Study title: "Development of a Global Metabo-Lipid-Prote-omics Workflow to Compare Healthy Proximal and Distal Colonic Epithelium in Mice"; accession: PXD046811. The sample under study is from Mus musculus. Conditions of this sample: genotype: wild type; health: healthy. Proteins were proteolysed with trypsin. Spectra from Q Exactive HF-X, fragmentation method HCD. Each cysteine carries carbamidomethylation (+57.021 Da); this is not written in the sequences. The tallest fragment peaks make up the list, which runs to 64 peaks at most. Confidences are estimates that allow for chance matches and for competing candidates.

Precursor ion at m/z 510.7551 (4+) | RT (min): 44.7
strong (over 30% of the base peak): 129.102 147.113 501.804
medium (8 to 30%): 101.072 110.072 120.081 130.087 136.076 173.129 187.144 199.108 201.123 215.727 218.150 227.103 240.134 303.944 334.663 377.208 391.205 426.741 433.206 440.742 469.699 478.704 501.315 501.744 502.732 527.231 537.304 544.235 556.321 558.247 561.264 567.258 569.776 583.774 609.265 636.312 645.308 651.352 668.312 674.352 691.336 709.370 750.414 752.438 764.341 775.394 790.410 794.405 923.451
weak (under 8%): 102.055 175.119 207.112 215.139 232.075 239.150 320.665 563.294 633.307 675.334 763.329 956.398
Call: ERHQCTSGPIVTLQGNDK 90%
Mods: only the fixed ones | Formula: C83H138N28O30S | Bond coverage: 8 of 17 | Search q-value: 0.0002 | Protein match: Synaptopodin-2 (Synpo2, Q91YE8) | Residues the ladder does not order: E1-G8, G15-D17
Peak annotations: imm. Q = 101.072, a1 = 102.055, imm. H = 110.072, y1-18 = 129.102, y1-17 = 130.087, y1 = 147.113, y4 = 433.206, b8-18^2 = 469.699, b8^2 = 478.704, b9^2 = 527.231, y5-17 = 544.235, y5 = 561.264, b10^2 = 583.774, b11^2 = 633.307, y6 = 674.352, y7 = 775.394, b8 = 956.398